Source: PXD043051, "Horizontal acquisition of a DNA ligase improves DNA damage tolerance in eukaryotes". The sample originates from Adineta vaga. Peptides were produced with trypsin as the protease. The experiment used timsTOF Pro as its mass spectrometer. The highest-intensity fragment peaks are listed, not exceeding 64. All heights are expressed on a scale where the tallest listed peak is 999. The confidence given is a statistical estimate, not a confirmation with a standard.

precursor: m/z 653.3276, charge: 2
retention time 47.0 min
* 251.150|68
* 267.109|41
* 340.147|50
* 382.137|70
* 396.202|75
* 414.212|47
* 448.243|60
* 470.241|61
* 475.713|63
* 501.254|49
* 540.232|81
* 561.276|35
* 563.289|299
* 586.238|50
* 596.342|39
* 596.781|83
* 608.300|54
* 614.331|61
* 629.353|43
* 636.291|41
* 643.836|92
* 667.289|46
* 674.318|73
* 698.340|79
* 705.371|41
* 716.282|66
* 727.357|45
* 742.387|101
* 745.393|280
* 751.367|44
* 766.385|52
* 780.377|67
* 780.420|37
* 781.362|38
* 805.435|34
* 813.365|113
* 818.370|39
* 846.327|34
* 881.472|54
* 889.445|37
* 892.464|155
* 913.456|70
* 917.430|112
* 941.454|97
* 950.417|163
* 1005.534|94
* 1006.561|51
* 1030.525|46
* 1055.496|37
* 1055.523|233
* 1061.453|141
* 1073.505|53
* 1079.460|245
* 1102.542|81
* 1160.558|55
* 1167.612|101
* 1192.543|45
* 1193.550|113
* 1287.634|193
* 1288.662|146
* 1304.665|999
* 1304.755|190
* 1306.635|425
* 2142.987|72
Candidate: LIEHDWFMSK
Confidence: 90%
Also possible: none
Mods: none | Precursor mass error: +14.0 ppm | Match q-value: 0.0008 | Observed mass: 1304.641 Da | Stretches of unproven order: W6-F7, M8-K10
Matched peaks: [(1079.460, "y8"), (950.417, "y7"), (1061.453, "y8-18"), (813.365, "y6"), (941.454, "b7"), (596.781, "y9^2+"), (540.232, "y8^2+"), (698.340, "y5"), (913.456, "a7"), (475.713, "y7^2+"), (608.300, "b5"), (1192.543, "y9")]